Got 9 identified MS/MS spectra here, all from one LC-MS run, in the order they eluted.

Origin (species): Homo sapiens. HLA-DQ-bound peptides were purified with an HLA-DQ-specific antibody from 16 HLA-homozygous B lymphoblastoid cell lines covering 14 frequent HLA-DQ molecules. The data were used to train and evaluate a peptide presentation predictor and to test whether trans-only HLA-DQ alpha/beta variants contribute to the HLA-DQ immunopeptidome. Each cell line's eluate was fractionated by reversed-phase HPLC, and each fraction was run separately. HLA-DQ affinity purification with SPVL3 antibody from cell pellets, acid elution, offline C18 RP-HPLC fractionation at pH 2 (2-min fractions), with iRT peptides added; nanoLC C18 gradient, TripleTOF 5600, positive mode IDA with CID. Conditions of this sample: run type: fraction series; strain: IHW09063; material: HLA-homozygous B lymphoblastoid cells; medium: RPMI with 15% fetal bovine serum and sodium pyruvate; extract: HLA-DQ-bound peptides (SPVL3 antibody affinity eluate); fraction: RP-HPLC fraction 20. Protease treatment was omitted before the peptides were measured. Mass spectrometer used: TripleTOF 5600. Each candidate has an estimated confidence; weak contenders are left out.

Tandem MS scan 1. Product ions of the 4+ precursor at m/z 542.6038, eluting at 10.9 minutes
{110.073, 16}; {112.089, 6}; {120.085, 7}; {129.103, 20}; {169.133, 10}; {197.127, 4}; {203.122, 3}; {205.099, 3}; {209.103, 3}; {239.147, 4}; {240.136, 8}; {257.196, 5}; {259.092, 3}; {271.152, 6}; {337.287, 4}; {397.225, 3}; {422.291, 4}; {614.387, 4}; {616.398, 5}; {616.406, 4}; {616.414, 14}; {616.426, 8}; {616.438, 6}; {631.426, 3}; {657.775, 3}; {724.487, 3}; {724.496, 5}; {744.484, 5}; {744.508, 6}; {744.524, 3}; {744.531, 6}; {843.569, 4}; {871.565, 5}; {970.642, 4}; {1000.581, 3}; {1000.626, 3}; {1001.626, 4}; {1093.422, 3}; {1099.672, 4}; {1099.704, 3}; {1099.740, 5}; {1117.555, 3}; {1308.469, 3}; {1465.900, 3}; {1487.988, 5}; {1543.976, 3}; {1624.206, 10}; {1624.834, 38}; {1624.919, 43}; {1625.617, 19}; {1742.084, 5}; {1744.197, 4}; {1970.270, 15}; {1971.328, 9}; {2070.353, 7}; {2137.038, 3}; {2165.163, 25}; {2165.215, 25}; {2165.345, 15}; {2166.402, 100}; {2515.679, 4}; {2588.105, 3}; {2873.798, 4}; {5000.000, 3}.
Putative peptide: PVVKQRVLFVEKKKIRSL (confidence 90%)
Chemical formula: C101H179N29O23; Bond coverage: 5 of 17; Protein: Large ribosomal subunit protein bL33m (MRPL33, O75394); Location: 48-65; Precursor neutral mass: 2166.386 Da
What each peak is: 112.089 imm(R-NH3); 169.133 a2; 197.127 b2; 616.414 y5; 657.775 y16(3+); 744.508 y6; 1001.626 y8; 1971.328 y16; 2070.353 y17

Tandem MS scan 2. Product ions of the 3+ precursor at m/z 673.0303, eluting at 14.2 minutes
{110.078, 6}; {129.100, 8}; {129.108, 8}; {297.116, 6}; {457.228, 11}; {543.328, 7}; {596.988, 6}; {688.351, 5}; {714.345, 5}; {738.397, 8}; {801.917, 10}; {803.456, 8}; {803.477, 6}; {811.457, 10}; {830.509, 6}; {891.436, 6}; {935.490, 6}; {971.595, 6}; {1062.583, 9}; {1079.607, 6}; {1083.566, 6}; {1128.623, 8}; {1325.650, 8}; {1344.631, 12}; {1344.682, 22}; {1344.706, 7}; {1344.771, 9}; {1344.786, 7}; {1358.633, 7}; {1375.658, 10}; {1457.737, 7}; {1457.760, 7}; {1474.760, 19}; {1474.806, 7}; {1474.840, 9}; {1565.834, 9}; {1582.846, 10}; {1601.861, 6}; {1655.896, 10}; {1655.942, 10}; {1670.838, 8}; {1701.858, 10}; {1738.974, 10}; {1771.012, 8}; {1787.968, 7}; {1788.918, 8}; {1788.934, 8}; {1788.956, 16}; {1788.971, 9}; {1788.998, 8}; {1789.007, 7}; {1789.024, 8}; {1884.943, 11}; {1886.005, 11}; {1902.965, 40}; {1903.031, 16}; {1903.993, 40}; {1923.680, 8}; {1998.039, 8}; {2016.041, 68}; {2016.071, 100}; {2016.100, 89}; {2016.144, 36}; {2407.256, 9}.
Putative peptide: IDSVKVWPRRPTGEVYD (confidence 99%)
Chemical formula: C91H141N25O27; Bond coverage: 8 of 16; Protein: Alpha-2-HS-glycoprotein (AHSG, P12763); Location: 63-79; Precursor neutral mass: 2016.069 Da
What each peak is: 297.116 y2; 543.328 b5; 596.988 y15(3+); 688.351 y11(2+); 738.397 b13-NH3(2+); 801.917 y13(2+); 811.457 b14(2+); 1358.633 y11-NH3; 1375.658 y11; 1457.737 y12-NH3; 1474.760 y12; 1474.840 b13-H2O; 1701.858 y14; 1771.012 y15-H2O; 1788.934 y15; 1886.005 y16-H2O; 1903.993 y16

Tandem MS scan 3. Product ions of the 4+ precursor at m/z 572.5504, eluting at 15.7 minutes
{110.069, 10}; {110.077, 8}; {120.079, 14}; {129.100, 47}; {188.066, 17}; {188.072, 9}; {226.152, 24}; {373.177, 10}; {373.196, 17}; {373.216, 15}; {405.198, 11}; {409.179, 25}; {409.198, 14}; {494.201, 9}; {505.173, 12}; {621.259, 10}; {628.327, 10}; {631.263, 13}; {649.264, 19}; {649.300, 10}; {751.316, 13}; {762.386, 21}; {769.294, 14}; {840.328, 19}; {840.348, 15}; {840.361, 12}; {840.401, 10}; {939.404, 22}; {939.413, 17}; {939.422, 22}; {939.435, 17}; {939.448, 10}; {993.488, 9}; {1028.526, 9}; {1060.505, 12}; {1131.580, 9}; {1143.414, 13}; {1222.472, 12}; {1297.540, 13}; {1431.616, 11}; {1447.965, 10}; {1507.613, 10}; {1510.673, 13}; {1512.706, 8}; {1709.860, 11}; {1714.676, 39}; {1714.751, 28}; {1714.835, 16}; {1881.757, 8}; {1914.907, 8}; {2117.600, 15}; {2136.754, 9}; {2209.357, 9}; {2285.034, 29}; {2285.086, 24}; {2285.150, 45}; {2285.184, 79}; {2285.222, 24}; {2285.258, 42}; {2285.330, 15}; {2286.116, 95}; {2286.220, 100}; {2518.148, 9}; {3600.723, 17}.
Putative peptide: DHGTTHLINAAKLDEANLPKE (confidence 90%)
Chemical formula: C98H159N29O34; Bond coverage: 5 of 20; Protein: Tumor necrosis factor alpha-induced protein 3 (TNFAIP3, P21580); Location: 318-338; Precursor neutral mass: 2286.172 Da
What each peak is: 110.069 imm(H); 373.216 y3; 494.201 b5-H2O; 631.263 b6-H2O; 649.264 b6; 1028.526 y9; 1060.505 b10; 1131.580 b11; 1914.907 b18

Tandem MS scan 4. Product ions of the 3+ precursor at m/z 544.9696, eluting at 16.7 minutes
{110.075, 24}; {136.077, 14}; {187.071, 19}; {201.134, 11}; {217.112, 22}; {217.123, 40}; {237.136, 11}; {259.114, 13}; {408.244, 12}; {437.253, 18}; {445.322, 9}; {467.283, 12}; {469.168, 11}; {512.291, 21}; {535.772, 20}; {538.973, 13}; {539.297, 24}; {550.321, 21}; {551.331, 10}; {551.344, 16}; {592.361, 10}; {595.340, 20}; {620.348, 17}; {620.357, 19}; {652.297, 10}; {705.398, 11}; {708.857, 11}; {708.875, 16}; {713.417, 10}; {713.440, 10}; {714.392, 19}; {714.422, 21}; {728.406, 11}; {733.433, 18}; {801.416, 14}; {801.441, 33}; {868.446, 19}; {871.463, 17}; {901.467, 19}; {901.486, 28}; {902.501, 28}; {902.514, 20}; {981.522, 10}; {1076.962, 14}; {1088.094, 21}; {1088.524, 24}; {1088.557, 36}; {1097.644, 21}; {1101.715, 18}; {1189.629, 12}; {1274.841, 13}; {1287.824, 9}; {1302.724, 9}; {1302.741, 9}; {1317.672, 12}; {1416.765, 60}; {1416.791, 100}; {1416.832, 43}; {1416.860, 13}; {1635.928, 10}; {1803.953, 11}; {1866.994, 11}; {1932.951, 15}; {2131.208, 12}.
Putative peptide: AQVHLALGDQRLNPT (confidence 90%)
Chemical formula: C70H117N23O22; Bond coverage: 6 of 14; Protein: Intercellular adhesion molecule 1 (ICAM1, P05362); Location: 248-262; Precursor neutral mass: 1631.887 Da
What each peak is: 217.123 y2; 512.291 internal QRLN; 538.973 precursor-H2O(3+); 539.297 precursor-NH3(3+); 592.361 a6; 595.340 b11(2+); 620.348 b6; 708.875 b13(2+); 728.406 y6; 733.433 b7; 1189.629 b11; 1302.724 b12; 1317.672 y12-NH3; 1416.765 b13

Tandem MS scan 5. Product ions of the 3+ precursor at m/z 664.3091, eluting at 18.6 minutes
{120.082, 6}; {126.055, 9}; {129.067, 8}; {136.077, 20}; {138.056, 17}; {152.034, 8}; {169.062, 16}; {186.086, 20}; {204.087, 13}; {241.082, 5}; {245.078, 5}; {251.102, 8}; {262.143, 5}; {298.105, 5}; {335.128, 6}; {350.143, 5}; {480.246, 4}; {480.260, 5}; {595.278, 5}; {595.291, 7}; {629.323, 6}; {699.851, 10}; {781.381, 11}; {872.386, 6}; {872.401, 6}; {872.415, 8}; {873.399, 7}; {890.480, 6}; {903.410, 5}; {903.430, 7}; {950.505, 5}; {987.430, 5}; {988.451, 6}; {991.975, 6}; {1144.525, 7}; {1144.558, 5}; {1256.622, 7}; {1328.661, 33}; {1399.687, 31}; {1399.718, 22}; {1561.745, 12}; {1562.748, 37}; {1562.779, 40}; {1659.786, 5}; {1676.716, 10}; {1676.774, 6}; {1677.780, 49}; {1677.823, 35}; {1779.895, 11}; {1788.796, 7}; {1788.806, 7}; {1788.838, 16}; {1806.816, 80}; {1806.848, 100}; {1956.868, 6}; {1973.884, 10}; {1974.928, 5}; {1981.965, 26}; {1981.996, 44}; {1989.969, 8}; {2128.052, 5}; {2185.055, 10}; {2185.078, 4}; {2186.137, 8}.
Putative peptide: GQEDYAAIRDNYFRSGE (confidence 99%)
Chemical formula: C85H123N25O31; Bond coverage: 8 of 16; Precursor neutral mass: 1989.905 Da
What each peak is: 120.082 imm(F); 136.077 imm(Y); 169.062 b2-NH3; 186.086 b2; 298.105 b3-NH3; 595.278 y5; 699.851 y12(2+); 781.381 y13(2+); 872.386 y7; 873.399 y7 M+1; 903.410 y15(2+); 987.430 y8; 1256.622 y10; 1561.745 y13; 1659.786 y14-NH3; 1676.774 y14; 1788.796 y15-NH3

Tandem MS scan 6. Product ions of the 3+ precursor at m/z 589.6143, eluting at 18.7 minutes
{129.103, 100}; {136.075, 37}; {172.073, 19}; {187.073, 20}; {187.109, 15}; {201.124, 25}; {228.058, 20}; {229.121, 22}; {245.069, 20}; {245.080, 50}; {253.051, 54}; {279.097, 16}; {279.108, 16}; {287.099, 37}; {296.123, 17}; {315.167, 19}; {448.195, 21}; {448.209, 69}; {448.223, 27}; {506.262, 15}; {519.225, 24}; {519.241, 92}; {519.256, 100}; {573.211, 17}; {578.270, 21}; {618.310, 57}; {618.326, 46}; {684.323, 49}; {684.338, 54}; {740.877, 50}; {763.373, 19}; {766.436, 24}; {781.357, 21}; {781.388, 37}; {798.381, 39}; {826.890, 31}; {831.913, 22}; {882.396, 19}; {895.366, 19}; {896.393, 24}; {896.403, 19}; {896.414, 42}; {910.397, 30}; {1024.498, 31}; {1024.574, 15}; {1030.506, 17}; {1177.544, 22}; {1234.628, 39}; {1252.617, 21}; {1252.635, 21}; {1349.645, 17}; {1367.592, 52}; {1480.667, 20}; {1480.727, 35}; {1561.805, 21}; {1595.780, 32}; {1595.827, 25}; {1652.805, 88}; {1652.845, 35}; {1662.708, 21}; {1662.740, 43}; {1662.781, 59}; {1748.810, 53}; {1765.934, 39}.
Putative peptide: NGDLDEVKDYVAKGED (confidence 99%)
Chemical formula: C74H115N19O31; Bond coverage: 11 of 15; Protein: Myotrophin (MTPN, P58546); Location: 12-27; Precursor neutral mass: 1765.821 Da
What each peak is: 136.075 imm(Y); 172.073 b2; 187.073 internal GE; 201.124 internal DL-CO; 229.121 internal DL; 245.080 y2-H2O; 279.097 internal DY; 287.099 b3; 315.167 internal KGE; 448.209 y4; 506.262 internal VKDY; 519.241 y5; 618.310 y6; 684.323 y12(2+); 740.877 y13(2+); 763.373 y7-H2O; 781.388 y7; 798.381 y14(2+); 826.890 y15(2+); 896.403 y8; 1024.498 y9; 1234.628 y11-H2O; 1252.617 y11; 1349.645 y12-H2O; 1480.727 y13; 1595.780 y14; 1652.805 y15

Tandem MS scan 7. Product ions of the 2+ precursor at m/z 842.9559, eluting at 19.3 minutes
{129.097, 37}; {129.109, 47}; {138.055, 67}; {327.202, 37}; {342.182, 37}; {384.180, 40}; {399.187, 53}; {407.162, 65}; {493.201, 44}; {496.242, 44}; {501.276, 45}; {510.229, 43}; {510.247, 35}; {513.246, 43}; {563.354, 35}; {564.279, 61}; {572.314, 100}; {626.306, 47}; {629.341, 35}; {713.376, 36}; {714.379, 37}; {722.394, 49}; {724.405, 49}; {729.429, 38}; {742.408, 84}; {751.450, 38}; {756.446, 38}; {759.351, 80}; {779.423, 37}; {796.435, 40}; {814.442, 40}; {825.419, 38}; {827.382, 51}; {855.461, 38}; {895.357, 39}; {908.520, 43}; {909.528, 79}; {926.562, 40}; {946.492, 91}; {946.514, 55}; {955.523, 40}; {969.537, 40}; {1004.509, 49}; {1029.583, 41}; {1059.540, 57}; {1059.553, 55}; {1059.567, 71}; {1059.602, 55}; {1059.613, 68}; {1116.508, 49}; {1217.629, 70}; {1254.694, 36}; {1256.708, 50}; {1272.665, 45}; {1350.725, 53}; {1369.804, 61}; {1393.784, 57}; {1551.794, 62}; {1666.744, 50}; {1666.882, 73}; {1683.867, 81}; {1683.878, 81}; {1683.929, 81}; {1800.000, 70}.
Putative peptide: INGQNVIGLKDSQIAD (confidence 90%)
Chemical formula: C71H121N21O26; Bond coverage: 6 of 15; Protein: Syntenin-1 (SDCBP, O00560); Location: 241-256; Precursor neutral mass: 1683.897 Da
What each peak is: 327.202 internal NVI; 342.182 internal QNV; 510.229 b5-NH3; 626.306 b6; 722.394 b7-NH3; 759.351 y7-NH3; 779.423 b8-NH3; 796.435 b8; 909.528 b9; 946.492 y9; 1059.567 y10; 1254.694 y12-H2O; 1272.665 y12; 1350.725 b13-NH3; 1551.794 b15

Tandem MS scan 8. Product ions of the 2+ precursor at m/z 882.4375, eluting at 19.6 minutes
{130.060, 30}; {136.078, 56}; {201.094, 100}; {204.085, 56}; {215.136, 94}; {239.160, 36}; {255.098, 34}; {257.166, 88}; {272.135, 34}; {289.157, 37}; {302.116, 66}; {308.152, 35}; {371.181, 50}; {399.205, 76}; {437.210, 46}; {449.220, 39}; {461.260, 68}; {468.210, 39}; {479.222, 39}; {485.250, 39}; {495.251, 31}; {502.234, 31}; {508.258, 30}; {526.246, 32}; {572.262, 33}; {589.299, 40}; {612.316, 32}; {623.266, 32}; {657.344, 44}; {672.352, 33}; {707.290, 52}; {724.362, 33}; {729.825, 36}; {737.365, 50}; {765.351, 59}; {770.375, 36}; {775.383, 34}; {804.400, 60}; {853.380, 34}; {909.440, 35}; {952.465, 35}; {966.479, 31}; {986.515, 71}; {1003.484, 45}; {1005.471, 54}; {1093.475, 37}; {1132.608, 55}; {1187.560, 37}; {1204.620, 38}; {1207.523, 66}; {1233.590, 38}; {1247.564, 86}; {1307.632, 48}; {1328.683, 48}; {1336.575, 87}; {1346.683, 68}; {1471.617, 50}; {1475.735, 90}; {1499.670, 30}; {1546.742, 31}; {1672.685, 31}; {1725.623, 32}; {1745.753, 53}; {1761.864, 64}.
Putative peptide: ELTEAQKGFQDVEAQA (confidence 90%)
Chemical formula: C75H118N20O29; Bond coverage: 6 of 15; Protein: Bone marrow stromal antigen 2 (BST2, Q10589); Location: 73-88; Precursor neutral mass: 1762.860 Da
What each peak is: 201.094 y2-NH3; 215.136 a2; 272.135 y3-NH3; 289.157 y3; 461.260 internal QKGF; 526.246 b5-H2O; 672.352 b6; 729.825 b13-NH3(2+); 765.351 b14-NH3(2+); 986.515 b9-H2O; 1132.608 b10; 1247.564 b11; 1328.683 b12-H2O; 1346.683 b12; 1475.735 b13; 1546.742 b14

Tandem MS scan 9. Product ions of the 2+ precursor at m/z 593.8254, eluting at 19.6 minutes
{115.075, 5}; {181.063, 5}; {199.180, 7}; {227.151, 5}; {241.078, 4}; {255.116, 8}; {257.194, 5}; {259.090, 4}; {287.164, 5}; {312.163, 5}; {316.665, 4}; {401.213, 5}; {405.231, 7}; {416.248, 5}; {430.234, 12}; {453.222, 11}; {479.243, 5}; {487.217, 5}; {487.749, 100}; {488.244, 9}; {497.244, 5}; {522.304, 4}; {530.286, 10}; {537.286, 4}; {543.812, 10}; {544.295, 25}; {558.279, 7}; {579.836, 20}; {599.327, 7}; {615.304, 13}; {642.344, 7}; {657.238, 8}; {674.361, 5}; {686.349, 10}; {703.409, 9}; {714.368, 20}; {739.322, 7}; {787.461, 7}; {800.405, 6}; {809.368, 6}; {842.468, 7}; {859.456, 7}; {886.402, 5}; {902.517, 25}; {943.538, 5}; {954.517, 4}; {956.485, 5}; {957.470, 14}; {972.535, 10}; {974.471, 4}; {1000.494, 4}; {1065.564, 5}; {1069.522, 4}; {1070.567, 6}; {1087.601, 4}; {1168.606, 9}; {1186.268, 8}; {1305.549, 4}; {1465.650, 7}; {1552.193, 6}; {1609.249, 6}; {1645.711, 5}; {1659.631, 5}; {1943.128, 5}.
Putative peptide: VSKTGALEGPEV (confidence 90%)
Chemical formula: C51H87N13O19; Bond coverage: 7 of 11; Protein: Secretagogin (SCGN, O76038); Location: 211-222; Precursor neutral mass: 1185.636 Da
What each peak is: 401.213 y4; 416.248 b4; 544.295 b6; 714.368 y7; 1000.494 y10; 1069.522 b11; 1070.567 y11-NH3; 1087.601 y11